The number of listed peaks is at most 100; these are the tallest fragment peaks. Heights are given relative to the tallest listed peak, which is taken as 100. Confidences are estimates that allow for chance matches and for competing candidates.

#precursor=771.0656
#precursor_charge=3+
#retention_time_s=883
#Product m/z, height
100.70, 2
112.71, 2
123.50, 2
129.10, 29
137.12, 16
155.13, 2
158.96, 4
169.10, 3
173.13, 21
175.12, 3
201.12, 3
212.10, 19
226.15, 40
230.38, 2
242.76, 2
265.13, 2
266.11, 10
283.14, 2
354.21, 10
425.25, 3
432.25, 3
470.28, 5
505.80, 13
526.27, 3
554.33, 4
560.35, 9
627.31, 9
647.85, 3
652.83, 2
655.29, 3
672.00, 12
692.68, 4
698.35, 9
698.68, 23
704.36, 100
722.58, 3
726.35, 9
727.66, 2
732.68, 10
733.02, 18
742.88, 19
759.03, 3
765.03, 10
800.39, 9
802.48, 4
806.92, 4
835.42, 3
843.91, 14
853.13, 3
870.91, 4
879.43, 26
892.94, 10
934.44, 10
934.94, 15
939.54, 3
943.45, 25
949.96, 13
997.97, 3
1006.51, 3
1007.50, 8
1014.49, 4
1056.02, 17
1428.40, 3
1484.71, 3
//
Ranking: {"SLPKQASDTGSNDAHNKKAVSR": "99%"}
Modifications: none
Matched intensity: 55%
Species: Homo sapiens
Measured neutral mass: 2310.175 Da
Explained peaks: 704.36: y20 3+; 879.43: y17 2+; 943.45: y18 2+; 173.13: a2; 742.88: y14 2+; 1056.02: y20 2+; 934.94: y18-NH3 2+; 843.91: y16 2+; 505.80: y9 2+; 672.00: y19 3+; 934.44: y18-H2O 2+; 354.21: int(PKQ); 627.31: int(PKQASD); 800.39: y15 2+; 560.35: y5; 1007.50: y19 2+; 470.28: y8 2+; 802.48: y7; 870.91: y17-NH3 2+; 554.33: b5; 201.12: b2; 425.25: int(PKQA); 175.12: y1; 939.54: y8; 432.25: y4

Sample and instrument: The sample was sourced from Homo sapiens. The sample: material: cell lysate; method: SILAC, Q Exactive; silac pair: MCF-10A vs MCF-7. Digestion: trypsin. Fragmentation = HCD.